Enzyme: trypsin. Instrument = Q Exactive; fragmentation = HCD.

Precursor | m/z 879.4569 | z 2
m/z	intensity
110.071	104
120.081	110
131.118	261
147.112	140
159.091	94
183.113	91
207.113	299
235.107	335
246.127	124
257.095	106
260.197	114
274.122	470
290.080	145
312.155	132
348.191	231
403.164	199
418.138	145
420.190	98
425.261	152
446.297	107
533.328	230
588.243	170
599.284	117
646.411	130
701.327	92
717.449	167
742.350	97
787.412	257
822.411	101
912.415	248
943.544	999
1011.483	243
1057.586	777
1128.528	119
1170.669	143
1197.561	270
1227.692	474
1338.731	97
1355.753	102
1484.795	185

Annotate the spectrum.
147.112 y(1), 260.197 y(2), 446.297 y(4), 533.328 y(5), 646.411 y(6), 717.449 y(7), 943.544 y(9), 1057.586 y(10), 1170.669 y(11), 1227.692 y(12), 1355.753 y(13), 1484.795 y(14), 274.122 b(2), 403.164 b(3), 588.243 b(5), 701.327 b(6), 912.415 b(8), 1338.731 y(13)-NH3, 246.127 a(2), 290.080 int. C[+57.0215]E, 418.138 int. C[+57.0215]EQ

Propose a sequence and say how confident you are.
LC[+57.0215]EQGINPEALSSVIK
Certainty: 99%
Lower-ranked matches: none in contention

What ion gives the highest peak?
m/z 943.544 is identified as y(9), representing the last 9 residues (PEALSSVIK), charge 1+.

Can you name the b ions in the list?
b2, b3, b5, b6 and b8.

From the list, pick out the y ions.
y1, y2, y4, y5, y6, y7, y9, y10, y11, y12, y13 and y14.